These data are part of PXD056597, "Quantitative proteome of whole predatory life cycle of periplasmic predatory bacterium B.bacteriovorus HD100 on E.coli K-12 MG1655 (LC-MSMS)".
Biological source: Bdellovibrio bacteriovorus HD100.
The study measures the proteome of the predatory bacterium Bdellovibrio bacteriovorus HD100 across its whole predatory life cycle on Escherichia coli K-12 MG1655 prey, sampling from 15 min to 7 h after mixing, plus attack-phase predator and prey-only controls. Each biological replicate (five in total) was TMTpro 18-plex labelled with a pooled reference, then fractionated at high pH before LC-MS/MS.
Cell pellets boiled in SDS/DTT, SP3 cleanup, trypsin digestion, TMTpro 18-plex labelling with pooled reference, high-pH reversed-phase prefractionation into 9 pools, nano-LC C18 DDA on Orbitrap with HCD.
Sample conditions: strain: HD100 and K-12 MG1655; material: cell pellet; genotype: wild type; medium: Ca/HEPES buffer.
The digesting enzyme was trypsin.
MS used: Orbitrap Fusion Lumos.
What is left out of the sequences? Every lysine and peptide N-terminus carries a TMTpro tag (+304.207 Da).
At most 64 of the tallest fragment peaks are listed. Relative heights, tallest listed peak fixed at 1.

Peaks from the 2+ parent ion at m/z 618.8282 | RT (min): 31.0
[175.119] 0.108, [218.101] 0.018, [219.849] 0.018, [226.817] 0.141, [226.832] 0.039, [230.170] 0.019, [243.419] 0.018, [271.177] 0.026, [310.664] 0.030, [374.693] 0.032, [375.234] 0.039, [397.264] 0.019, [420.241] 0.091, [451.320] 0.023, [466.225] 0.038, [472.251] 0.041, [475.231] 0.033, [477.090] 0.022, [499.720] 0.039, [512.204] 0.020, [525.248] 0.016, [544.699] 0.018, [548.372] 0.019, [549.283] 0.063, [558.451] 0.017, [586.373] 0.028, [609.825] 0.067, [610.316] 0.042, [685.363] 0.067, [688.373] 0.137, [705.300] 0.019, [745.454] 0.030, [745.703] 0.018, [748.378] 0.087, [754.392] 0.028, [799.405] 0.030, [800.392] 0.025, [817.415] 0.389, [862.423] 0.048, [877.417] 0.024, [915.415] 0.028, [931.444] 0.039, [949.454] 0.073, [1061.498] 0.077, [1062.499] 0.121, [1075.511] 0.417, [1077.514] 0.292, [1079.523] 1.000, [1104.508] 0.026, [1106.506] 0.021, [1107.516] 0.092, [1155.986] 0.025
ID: DEAQNSLR
Assignment confidence: 99%
Molecular formula: C44[13C]7H86N14[15N]2O19; Intensity explained: 31%; Organism: Bdellovibrio bacteriovorus; Neutral mass: 1235.642 Da; Residues whose order the peaks leave open: A3-Q4
Assignments:
[175.119] 0.108 (y1), [218.101] 0.018 (n/a), [219.849] 0.018 (n/a), [226.817] 0.141 (n/a), [226.832] 0.039 (n/a), [230.170] 0.019 (n/a), [243.419] 0.018 (n/a), [271.177] 0.026 (y2-NH3), [310.664] 0.030 (n/a), [374.693] 0.032 (n/a), [375.234] 0.039 (y3), [397.264] 0.019 (n/a), [420.241] 0.091 (b1), [451.320] 0.023 (n/a), [466.225] 0.038 (n/a), [472.251] 0.041 (y4-NH3), [475.231] 0.033 (n/a), [477.090] 0.022 (n/a), [499.720] 0.039 (n/a), [512.204] 0.020 (n/a), [525.248] 0.016 (n/a), [544.699] 0.018 (n/a), [548.372] 0.019 (n/a), [549.283] 0.063 (b2), [558.451] 0.017 (n/a), [586.373] 0.028 (n/a), [609.825] 0.067 (parent-H2O(2+)), [610.316] 0.042 (parent-NH3(2+)), [685.363] 0.067 (n/a), [688.373] 0.137 (y6), [705.300] 0.019 (n/a), [745.454] 0.030 (n/a), [745.703] 0.018 (n/a), [748.378] 0.087 (b4), [754.392] 0.028 (n/a), [799.405] 0.030 (y7-H2O), [800.392] 0.025 (y7-NH3), [817.415] 0.389 (y7), [862.423] 0.048 (b5), [877.417] 0.024 (n/a), [915.415] 0.028 (n/a), [931.444] 0.039 (b6-H2O), [949.454] 0.073 (b6), [1061.498] 0.077 (n/a), [1062.499] 0.121 (n/a), [1075.511] 0.417 (n/a), [1077.514] 0.292 (n/a), [1079.523] 1.000 (n/a), [1104.508] 0.026 (n/a), [1106.506] 0.021 (n/a), [1107.516] 0.092 (n/a), [1155.986] 0.025 (n/a)